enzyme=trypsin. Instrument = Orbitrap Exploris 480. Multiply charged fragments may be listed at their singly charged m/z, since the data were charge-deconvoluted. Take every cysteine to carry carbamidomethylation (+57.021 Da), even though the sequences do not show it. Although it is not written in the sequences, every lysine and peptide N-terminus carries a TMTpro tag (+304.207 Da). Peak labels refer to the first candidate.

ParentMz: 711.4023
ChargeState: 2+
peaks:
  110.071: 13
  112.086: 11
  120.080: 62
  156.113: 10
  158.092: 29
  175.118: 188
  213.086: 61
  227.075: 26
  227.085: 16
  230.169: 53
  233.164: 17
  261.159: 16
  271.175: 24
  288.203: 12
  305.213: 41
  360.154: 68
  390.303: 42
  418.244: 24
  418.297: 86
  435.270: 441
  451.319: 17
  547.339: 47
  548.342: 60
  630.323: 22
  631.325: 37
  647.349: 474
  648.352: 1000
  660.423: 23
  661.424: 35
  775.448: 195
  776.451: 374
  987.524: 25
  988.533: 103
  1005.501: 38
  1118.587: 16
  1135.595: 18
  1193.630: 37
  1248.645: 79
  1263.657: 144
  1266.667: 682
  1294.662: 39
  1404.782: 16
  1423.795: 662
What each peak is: [(112.09, "imm R-NH3"), (120.08, "imm F"), (158.09, "y1-NH3"), (175.12, "y1"), (271.18, "y2-NH3"), (288.20, "y2"), (305.21, "cleaved tag"), (360.15, "PDF internal"), (390.30, "a1"), (418.24, "y3-NH3"), (418.30, "b1"), (435.27, "y3"), (547.34, "b2"), (630.32, "y5-NH3"), (647.35, "y5"), (660.42, "b3"), (775.45, "b4"), (987.52, "b6")]
Best hit: LEIDPDFLR, firm
Mods: only the fixed ones
Elemental formula: C59[13C]7H105N13[15N]2O19
Calculated monoisotopic mass: 1420.7887 Da
Mass error: +1.0 ppm
Share of listed intensity explained: 34%
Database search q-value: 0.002
Precursor neutral mass: 1420.790 Da
Residues the ladder does not order: P5-D6